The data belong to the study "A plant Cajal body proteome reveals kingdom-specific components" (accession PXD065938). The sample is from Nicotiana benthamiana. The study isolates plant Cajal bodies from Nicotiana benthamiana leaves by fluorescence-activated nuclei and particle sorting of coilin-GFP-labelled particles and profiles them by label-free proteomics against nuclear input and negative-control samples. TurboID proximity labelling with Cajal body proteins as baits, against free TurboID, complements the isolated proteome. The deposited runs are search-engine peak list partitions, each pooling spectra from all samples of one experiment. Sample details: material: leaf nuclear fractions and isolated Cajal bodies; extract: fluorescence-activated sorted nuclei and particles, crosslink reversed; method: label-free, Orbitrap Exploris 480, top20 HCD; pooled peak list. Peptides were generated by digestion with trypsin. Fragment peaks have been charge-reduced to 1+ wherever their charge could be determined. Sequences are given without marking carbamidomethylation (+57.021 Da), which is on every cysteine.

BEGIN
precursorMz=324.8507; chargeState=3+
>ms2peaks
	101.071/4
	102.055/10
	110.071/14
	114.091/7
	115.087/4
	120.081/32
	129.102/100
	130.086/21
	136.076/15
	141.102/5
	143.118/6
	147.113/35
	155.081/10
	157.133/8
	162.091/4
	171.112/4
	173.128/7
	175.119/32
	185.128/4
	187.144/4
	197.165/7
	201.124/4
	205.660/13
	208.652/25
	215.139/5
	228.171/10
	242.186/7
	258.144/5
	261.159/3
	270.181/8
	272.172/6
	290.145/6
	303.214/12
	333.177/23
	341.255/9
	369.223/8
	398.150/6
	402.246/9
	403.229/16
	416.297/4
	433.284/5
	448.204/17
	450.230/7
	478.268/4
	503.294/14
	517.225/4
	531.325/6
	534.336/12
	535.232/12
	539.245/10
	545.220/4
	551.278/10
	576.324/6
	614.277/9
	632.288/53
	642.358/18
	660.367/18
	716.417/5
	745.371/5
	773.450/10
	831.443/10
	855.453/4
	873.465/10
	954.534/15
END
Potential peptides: {"VKLPSDGEK": 0.99}
Mods: none
Precursor error: +1.5 ppm
Matched intensity: 42%
Neutral mass: 971.530 Da
Identified fragments:
147.113,y1
333.177,y3
448.204,y4
535.232,y5
632.288,y6
745.371,y7
873.465,y8
228.171,b2
341.255,b3
129.102,y1-H2O
130.086,y1-NH3
258.144,y2-H2O
517.225,y5-H2O
614.277,y6-H2O
855.453,y8-H2O
102.055,immonium E